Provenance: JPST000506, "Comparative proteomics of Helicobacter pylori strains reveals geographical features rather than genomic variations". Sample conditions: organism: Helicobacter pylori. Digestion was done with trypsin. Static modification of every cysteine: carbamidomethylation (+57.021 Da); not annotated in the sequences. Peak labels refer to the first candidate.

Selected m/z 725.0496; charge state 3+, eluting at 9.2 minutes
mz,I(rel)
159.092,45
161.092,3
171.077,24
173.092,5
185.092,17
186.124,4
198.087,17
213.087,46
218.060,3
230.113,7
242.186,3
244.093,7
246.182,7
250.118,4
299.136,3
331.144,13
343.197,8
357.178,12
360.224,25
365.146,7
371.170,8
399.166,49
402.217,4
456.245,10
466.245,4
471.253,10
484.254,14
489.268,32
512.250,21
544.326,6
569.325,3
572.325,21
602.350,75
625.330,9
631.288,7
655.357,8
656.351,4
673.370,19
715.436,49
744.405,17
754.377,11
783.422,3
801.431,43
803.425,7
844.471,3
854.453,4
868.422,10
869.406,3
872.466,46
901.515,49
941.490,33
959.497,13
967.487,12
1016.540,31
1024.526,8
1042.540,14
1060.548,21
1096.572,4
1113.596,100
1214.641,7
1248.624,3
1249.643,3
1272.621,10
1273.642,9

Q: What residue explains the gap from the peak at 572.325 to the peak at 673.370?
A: The gap is 101.045, which matches threonine (T), residue mass 101.048.

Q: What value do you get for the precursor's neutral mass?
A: Result 2172.127 Da; calc: (m/z − 1.00728) × 3.

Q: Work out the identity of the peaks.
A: imm(W) at 159.092; int(TA) at 173.092; int(PD-CO) at 185.092; int(PD) at 213.087; int(CG) at 218.060; int(TAG) at 230.113; b2 at 242.186; int(EN) at 244.093; y2 at 246.182; int(LCG) at 331.144; y3-NH3 at 343.197; int(IEN) at 357.178; y3 at 360.224; int(PDW) at 399.166; b3 at 402.217; int(IENV) at 456.245; y4-H2O at 471.253; y4 at 489.268; int(PDWI) at 512.250; a5 at 544.326; b5 at 572.325; y5 at 602.350; b6-H2O at 655.357; b6 at 673.370; y6 at 715.436; b7 at 744.405; int(PDWIIE) at 754.377; b8-H2O at 783.422; b8 at 801.431; a9 at 844.471; b9-H2O at 854.453; b9 at 872.466; y7 at 901.515; b10-H2O at 941.490; b10 at 959.497; y8 at 1016.540; b11-H2O at 1042.540; b11 at 1060.548; y9-NH3 at 1096.572; y9 at 1113.596; y10 at 1214.641; b13 at 1272.621

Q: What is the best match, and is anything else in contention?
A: KLCGITAGASTPDWIIENVK, probability 99%

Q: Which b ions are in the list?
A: b2, b3, b5, b6, b7, b8, b9, b10, b11 and b13.

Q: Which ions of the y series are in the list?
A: y2, y3, y4, y5, y6, y7, y8, y9 and y10.